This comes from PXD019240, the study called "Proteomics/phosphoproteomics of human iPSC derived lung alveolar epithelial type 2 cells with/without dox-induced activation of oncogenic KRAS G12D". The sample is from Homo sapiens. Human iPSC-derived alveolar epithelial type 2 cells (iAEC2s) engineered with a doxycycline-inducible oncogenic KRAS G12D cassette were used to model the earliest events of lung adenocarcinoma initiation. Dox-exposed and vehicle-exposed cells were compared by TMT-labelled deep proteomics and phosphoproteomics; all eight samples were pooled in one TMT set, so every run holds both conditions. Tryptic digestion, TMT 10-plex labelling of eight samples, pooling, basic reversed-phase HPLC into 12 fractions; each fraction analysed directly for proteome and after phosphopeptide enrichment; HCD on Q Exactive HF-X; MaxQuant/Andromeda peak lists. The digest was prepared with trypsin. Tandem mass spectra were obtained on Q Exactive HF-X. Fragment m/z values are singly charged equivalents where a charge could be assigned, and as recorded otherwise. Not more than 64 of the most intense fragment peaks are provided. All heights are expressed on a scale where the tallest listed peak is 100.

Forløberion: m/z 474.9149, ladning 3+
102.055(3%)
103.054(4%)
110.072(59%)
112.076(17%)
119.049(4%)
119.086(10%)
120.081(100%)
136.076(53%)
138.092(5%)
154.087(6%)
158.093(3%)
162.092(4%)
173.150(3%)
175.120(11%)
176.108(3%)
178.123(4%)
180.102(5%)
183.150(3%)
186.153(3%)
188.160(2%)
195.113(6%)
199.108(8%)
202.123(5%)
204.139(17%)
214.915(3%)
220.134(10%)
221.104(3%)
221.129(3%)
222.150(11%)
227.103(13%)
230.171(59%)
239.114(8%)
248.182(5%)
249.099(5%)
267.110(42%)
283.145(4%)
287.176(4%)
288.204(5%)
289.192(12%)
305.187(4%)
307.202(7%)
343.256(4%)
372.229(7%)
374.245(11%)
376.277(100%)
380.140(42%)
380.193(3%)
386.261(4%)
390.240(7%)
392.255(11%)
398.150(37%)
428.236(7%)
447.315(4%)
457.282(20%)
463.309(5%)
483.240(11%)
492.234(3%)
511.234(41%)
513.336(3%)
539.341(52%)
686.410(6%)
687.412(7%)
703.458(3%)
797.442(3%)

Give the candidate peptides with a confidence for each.
1. HEMLPEFYK(tmt): very high

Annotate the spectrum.
376.277 (y1), 539.341 (y2), 686.410 (y3), 267.110 (b2), 398.150 (b3), 511.234 (b4), 797.442 (y4-18), 249.099 (b2-18), 380.140 (b3-18), 239.114 (a2), 483.240 (a4), 199.108 (internal-PE-28), 227.103 (internal-PE), 102.055 (E immonium), 110.072 (H immonium), 120.081 (F immonium), 136.076 (Y immonium), 230.171 (tag ion)

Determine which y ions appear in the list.
y1, y2 and y3.

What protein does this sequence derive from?
Cullin-associated NEDD8-dissociated protein 1 (CAND1, Q86VP6), residues 365 to 373.

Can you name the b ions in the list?
b2, b3 and b4.

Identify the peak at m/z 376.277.
m/z 376.277 is due to y1, that is, the last residue (K), charge 1+.